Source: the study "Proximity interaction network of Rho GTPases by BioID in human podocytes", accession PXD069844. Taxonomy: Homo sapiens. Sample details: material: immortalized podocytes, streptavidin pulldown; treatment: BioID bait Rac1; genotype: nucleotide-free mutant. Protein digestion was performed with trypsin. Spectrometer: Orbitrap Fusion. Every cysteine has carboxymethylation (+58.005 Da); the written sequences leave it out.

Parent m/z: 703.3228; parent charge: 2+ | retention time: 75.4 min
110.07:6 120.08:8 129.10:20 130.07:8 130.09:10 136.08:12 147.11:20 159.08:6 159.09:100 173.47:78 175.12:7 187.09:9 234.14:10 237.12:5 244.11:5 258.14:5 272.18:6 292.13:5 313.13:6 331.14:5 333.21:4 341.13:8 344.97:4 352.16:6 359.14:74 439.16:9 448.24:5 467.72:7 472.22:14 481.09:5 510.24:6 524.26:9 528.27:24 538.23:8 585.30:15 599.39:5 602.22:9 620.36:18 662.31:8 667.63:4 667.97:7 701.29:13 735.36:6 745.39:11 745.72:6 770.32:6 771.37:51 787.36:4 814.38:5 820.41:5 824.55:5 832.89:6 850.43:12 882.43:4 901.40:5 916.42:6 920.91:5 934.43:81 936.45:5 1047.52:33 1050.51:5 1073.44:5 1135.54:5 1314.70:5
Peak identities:
159.09	immonium W
934.43	y8
359.14	b3
771.37	y7
1047.52	y9
129.10	y1-H2O
147.11	y1
585.30	y5
472.22	b4
136.08	immonium Y
234.14	y2
130.09	y1-NH3
439.16	int(GEHD)
524.26	y9 2+
341.13	b3-H2O
467.72	y8 2+
352.16	int(HDV)
110.07	immonium H
916.42	y8-H2O
331.14	a3
244.11	int(GW)
448.24	y4
1073.44	b9
333.21	y3
Hits:
1. DGWLYGEHDVSK [99%]
Modified residues: none
Theoretical neutral mass: 1404.6310 Da
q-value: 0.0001
Source protein: BAR/IMD domain-containing adapter protein 2-like 1 (BAIAP2L1, Q9UHR4)
Location: 376-387
Measured neutral mass: 1404.631 Da
Order not shown by the fragments: D1-W3, G6-E7